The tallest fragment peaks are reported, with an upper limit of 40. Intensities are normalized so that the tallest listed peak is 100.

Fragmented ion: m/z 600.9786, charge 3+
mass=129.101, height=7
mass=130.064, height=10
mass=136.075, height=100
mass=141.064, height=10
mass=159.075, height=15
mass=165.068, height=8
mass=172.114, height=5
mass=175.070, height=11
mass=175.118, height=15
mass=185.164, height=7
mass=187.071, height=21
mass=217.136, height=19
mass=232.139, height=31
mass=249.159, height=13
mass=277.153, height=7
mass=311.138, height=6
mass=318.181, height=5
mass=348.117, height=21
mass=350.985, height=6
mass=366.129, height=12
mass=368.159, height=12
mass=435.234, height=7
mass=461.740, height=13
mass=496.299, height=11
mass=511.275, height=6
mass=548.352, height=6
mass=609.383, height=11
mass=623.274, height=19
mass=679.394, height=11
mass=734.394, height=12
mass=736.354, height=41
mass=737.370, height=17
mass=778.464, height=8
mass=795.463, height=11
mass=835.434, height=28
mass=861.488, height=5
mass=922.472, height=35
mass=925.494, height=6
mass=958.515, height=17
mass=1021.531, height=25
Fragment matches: 175.118 -> y1, 435.234 -> y3, 734.394 -> y7, 835.434 -> y8, 922.472 -> y9, 461.740 -> y9++, 1021.531 -> y10, 511.275 -> y10++, 187.071 -> b2, 159.075 -> a2, 249.159 -> internal-YI-CO, 277.153 -> internal-YI, 311.138 -> internal-FY, 318.181 -> internal-LGF, 368.159 -> internal-GFY, 136.075 -> imm. Y
Best hit: GELGFYIVSTGGGKPYR [probable]
PTMs: none
Molecular formula: C83H125N21O24
Precursor mass error: -3.7 ppm
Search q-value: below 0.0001
Protein: NADH-quinone oxidoreductase subunit D (nuoD, A0A0K2G6W7)
Species: Nitrospira moscoviensis
Neutral mass: 1799.914 Da
Order not shown by the fragments: G1-E2, L3-I7, G11-K14, P15-Y16

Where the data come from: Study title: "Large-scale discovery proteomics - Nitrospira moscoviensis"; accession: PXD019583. Sample source (organism): Nitrospira moscoviensis. Sample conditions: run type: fraction series; strain: M-1; genome: NZ_CP011801.1; material: cells; medium: NOB mineral salts medium with nitrite; setting: membrane bioreactor, steady state; extract: soluble protein fraction, high pH reversed-phase fractionated; fraction: high pH fraction 8. Peptides were generated by digestion with trypsin. Mass spectrometer used: Q Exactive.